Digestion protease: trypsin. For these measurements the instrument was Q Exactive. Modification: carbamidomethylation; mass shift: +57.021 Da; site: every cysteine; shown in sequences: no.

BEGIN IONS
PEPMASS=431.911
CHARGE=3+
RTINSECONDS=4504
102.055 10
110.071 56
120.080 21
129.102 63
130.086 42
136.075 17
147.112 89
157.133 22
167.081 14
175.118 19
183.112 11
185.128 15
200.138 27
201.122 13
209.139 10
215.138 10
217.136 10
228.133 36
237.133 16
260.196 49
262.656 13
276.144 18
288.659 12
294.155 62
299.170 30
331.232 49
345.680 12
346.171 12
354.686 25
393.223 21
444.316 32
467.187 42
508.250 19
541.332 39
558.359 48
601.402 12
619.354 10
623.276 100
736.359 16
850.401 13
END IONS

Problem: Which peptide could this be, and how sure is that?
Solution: GVHVDDINLALK 0.99

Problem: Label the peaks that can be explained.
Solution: 110.071: Imm-H | 129.102: a2 | 130.086: y1-NH3 | 147.112: y1 | 157.133: internal-LA-CO | 185.128: internal-LA | 200.138: internal-IN-CO | 209.139: internal-VH-CO | 228.133: internal-IN | 237.133: internal-VH | 260.196: y2 | 276.144: b3-H2O | 294.155: b3 | 299.170: internal-NLA | 331.232: y3 | 393.223: b4 | 444.316: y4 | 467.187: internal-HVDD | 508.250: b5 | 541.332: y5-NH3 | 558.359: y5 | 623.276: b6 | 736.359: b7 | 850.401: b8

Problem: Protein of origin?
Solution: Interferon-induced protein 44-like (LOC115574114, A0A671TXC7), residues 102 to 113.

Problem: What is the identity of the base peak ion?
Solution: Ion b6 is the peak at m/z 623.276: the first 6 residues (GVHVDD), charge 1+.